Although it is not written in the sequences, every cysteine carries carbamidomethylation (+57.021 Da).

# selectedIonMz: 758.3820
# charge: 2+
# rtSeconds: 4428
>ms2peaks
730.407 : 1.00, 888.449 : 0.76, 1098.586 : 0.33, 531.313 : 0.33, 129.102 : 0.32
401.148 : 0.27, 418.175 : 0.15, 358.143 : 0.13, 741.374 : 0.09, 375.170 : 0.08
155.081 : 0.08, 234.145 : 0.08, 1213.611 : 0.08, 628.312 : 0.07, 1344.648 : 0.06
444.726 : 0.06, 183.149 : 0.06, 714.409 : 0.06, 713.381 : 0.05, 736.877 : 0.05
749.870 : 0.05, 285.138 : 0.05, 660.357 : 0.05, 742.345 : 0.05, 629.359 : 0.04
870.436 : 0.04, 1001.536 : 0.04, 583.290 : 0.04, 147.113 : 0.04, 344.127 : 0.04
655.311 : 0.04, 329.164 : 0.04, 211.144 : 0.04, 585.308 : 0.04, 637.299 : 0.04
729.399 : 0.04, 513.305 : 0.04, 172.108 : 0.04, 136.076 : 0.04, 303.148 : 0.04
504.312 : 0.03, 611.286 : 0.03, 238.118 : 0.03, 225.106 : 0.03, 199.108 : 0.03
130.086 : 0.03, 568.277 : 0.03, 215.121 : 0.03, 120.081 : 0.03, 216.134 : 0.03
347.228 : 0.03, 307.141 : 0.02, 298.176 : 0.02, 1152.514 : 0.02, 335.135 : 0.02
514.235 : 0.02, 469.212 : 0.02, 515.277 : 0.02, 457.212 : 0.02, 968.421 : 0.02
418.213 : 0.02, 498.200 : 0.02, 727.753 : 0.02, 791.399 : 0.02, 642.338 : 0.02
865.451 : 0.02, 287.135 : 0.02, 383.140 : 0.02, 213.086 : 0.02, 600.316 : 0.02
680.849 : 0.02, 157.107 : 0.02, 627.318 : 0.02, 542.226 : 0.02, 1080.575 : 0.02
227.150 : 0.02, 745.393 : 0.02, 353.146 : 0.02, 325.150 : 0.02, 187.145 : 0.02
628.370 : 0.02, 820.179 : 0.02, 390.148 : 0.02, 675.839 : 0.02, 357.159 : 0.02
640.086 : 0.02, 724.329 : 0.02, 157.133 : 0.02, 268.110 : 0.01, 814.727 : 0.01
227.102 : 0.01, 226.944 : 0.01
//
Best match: [Carbamyl]-KMDPIPMEPSISK
ID confidence: 0.90
Mods: carbamylation on the N-terminus
Elemental formula: C65H110N16O21S2
Calculated monoisotopic mass: 1514.7473 Da
Error: +1.4 ppm
Explained intensity: 60%
From protein: AT-rich interactive domain-containing protein 4A isoform X2 (LOC113504862, A0A7E5WQX1)
Species: Trichoplusia ni
Ion assignments: {"y1-H2O": 129.102, "y1-NH3": 130.086, "y1": 147.113, "b1": 172.108, "PI-CO internal": 183.149, "EP-CO internal": 199.108, "PI internal": 211.144, "DP internal": 213.086, "y2-H2O": 216.134, "EP internal": 227.102, "y2": 234.145, "b2-H2O": 285.138, "PSI internal": 298.176, "b2": 303.148, "MDP internal": 344.127, "y3": 347.228, "PME internal": 358.143, "b3-NH3": 401.148, "b3": 418.175, "y8++": 444.726, "MDPI internal": 457.212, "b4-NH3": 498.200, "y5-H2O": 513.305, "y5": 531.313, "PMEPS internal": 542.226, "PIPME internal": 568.277, "a5": 600.316, "b5-NH3": 611.286, "b5": 628.312, "PMEPSI internal": 655.311, "y6": 660.357, "prec-NH3++": 749.870, "y7": 791.399, "y8-H2O": 870.436, "y8": 888.449, "b8-NH3": 968.421, "y9": 1001.536, "y10-H2O": 1080.575, "y10": 1098.586, "b10-NH3": 1152.514, "y11": 1213.611, "y12": 1344.648}

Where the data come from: Organism of origin: Trichoplusia ni. Digestion enzyme: trypsin. The peptide ions were fragmented by HCD; the mass spectrometer was Orbitrap Exploris 480.